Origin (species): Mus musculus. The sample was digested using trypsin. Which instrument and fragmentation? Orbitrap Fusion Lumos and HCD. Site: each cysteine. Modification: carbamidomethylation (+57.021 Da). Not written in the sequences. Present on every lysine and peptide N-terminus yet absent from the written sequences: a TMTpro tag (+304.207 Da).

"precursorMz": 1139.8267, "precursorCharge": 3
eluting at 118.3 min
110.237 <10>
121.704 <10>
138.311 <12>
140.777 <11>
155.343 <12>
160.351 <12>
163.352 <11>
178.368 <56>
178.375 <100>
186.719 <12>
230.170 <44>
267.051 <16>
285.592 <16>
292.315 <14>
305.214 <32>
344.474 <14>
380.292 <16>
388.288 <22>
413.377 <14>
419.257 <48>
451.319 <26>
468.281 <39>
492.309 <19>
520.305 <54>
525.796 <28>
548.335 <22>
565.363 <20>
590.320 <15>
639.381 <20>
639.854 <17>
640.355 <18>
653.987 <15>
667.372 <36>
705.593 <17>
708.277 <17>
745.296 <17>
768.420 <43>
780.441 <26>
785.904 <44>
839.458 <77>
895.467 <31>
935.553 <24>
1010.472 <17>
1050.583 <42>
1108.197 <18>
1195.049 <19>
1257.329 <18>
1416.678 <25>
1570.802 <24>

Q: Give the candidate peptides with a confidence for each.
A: NTFTAWS(ph)EEDS(ph)DYEIDDRDVNK
How sure: 0.98
Other candidates: nothing close

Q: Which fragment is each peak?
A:
839.458  b(5)
520.305  b(2)
419.257  b(1)
785.904  y(10)++
768.420  b(4)
1050.583  y(6)
468.281  y(5)++
667.372  b(3)
305.214  tag ion
525.796  y(6)++
451.319  y(1)
935.553  y(5)
1570.802  y(10)
548.335  y(2)-NH3
565.363  y(2)
639.381  a(3)
492.309  a(2)
640.355  y(8)++ M+1
639.854  y(8)++

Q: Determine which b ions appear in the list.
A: b1, b2, b3, b4 and b5.